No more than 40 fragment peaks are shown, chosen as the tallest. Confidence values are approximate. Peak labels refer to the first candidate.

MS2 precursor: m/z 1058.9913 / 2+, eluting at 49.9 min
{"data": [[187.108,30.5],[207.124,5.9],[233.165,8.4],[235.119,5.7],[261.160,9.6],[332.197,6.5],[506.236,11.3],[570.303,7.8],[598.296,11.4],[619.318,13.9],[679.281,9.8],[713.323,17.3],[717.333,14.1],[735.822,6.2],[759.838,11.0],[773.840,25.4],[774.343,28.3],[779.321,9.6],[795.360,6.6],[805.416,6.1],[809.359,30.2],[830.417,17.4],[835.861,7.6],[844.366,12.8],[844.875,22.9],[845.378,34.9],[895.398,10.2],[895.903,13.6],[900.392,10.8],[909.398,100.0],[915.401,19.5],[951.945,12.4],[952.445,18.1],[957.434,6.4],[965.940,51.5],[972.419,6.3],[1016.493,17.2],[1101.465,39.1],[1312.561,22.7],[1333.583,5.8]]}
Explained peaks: y2 +PA 187.108, y8 805.416, b2 +FL 261.160, b3 +A 332.197, b5 +EH 598.296, b6 +D 713.323, b7 +M 844.366, b8 +A 915.401, b9 +G 972.419, b10 +E 1101.465, b12 +PN 1312.561, b14(2+) +PH 773.840, b15(2+) +A 809.359, b16(2+) +A 844.875, b17(2+) +E 909.398, b18(2+) +I 965.940, b17-H2O(2+) 900.392, b18-NH3(2+) 957.434, a2 233.165, a5 570.303, internal PH-CO 207.124, internal PH 235.119, internal PHAAE 506.236, internal PHAAEI 619.318, b14(2+) 13C 774.343, b16(2+) 13C 845.378
Possible identities:
1. FLAEHDMAGEPNPHAAEIPA [0.99]
PTMs: none | Precursor mass error: -0.2 ppm | Share of listed intensity explained: 77% | Bonds covered: 14 of 19 | Measured neutral mass: 2115.968 Da | Order taken from the database: F1-L2, E4-H5, P11-N12, P13-H14, P19-A20

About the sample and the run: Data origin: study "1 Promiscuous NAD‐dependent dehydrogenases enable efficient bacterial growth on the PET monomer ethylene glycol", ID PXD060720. The sample analysed here came from Paracoccus denitrificans SD1. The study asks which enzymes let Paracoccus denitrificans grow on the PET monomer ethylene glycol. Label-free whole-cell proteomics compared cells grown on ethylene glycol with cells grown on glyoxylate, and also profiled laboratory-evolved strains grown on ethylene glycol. Sample details: material: cells. Enzyme used for proteolysis: trypsin. MS2 spectra: HCD, acquired on Orbitrap Exploris 480.